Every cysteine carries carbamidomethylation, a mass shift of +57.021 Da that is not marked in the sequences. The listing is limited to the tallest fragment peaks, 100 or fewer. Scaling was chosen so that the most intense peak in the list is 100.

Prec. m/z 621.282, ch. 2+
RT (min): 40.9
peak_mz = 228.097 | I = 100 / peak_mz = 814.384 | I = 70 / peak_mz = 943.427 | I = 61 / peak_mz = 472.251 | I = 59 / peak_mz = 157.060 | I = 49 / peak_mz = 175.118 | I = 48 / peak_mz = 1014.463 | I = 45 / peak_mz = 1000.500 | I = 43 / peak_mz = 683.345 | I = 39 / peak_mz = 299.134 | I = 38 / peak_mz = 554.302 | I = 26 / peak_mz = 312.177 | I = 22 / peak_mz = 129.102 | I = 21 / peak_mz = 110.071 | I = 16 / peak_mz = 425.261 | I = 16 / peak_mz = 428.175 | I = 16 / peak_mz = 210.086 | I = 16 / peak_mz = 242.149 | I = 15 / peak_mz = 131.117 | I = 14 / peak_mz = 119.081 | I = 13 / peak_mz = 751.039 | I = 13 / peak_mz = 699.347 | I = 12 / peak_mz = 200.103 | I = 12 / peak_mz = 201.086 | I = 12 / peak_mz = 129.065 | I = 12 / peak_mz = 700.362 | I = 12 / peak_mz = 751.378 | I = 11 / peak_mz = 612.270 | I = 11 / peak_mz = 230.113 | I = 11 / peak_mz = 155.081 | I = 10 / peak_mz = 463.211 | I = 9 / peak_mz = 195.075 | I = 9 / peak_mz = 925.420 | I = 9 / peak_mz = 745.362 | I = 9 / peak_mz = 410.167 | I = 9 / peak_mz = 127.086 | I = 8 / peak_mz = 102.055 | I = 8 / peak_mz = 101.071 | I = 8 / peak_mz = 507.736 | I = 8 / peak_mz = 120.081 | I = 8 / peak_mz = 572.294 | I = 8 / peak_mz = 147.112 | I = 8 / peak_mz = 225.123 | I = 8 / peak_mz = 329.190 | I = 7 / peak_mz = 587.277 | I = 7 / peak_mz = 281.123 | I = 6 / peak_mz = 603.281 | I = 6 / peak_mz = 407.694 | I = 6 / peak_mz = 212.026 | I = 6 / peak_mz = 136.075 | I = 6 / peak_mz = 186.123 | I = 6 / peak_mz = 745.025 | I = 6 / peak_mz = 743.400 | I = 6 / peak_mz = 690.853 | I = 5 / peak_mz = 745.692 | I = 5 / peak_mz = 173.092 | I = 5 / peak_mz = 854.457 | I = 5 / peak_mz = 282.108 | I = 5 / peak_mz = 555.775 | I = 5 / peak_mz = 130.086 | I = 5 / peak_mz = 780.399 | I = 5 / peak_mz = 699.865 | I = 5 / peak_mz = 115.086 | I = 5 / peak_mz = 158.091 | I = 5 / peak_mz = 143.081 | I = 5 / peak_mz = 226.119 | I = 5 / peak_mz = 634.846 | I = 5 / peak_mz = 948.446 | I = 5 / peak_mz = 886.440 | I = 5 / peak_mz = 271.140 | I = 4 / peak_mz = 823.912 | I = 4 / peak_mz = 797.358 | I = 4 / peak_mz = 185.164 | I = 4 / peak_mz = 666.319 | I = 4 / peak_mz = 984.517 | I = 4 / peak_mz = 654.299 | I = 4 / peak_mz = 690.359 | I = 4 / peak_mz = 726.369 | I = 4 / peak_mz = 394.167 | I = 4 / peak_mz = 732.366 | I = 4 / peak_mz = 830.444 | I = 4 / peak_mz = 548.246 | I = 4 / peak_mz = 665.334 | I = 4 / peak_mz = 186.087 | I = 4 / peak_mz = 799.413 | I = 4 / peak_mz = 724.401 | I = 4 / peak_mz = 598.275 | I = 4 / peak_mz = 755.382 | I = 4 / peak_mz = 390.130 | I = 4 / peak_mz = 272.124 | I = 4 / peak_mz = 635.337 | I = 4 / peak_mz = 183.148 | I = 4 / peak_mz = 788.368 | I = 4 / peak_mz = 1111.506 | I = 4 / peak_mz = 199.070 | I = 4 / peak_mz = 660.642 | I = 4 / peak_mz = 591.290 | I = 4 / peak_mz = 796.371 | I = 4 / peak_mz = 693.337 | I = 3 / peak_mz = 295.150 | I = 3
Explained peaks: {"175.118": "y_1", "312.177": "y_2", "425.261": "y_3", "554.302": "y_4", "683.345": "y_5", "814.384": "y_6", "407.694": "y_6^2", "943.427": "y_7", "1014.463": "y_8", "507.736": "y_8^2", "157.060": "b_1", "228.097": "b_2", "299.134": "b_3", "428.175": "b_4", "158.091": "y_1-17", "295.150": "y_2-17", "665.334": "y_5-18", "666.319": "y_5-17", "796.371": "y_6-18", "797.358": "y_6-17", "925.420": "y_7-18", "463.211": "y_7-18^2", "210.086": "b_2-18", "281.123": "b_3-18", "282.108": "b_3-17", "410.167": "b_4-18", "129.065": "a_1", "200.103": "a_2", "271.140": "a_3", "612.270": "p-18^2", "115.086": "int. AA-28", "143.081": "int. AA", "173.092": "int. AE-28", "201.086": "int. AE", "272.124": "int. AAE", "390.130": "int. EME", "101.071": "imm. Q", "102.055": "imm. E", "110.071": "imm. H"}
Candidates, best first:
* [Formyl]-QAAEMEELHR, strong, 90%
Bonds covered: 9 of 9; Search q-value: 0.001; Neutral mass: 1240.549 Da; Stretches of unproven order: none

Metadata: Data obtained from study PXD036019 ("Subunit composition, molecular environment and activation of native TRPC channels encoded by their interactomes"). Organisms in this study: Mus musculus and Rattus norvegicus. The digest was prepared with trypsin.